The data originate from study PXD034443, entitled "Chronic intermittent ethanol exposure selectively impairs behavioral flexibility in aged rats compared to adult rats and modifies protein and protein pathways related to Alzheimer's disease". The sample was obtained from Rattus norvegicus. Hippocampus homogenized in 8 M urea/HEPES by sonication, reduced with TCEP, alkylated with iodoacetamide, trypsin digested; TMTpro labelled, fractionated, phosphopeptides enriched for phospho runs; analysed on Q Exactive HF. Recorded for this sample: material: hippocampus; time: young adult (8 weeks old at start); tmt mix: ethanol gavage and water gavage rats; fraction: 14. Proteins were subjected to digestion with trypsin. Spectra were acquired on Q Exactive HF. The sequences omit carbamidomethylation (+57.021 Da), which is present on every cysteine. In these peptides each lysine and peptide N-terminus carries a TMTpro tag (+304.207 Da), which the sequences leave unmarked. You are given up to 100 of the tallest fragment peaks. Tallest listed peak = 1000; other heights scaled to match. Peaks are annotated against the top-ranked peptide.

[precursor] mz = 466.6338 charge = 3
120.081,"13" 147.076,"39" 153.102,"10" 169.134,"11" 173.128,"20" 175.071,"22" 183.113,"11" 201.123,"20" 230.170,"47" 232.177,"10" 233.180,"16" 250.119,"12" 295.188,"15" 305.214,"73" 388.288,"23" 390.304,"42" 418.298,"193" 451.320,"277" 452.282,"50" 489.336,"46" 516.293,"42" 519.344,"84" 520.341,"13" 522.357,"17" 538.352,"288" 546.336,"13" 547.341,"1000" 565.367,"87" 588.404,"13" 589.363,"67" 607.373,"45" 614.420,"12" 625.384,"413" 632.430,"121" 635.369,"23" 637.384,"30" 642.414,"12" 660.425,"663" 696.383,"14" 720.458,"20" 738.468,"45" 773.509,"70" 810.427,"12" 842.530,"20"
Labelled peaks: 147.076: internal SS-CO, 173.128: internal LS-CO, 175.071: internal SS, 183.113: internal LS-H2O, 201.123: internal LS, 305.214: whole tag, 390.304: a1, 418.298: b1, 451.320: y1, 519.344: a2, 520.341: y2-H2O, 538.352: y2, 547.341: b2, 607.373: y3-H2O, 625.384: y3, 632.430: a3, 642.414: b3-H2O, 660.425: b3, 720.458: y4-H2O, 738.468: y4, 773.509: b4, 842.530: b5-H2O
Putative peptide: LEILSSK
Chance of being right: 0.99
Calculated monoisotopic mass: 1396.8787 Da; Precursor error: +0.6 ppm; Bonds covered: 6 of 6; Protein's organism: Rattus norvegicus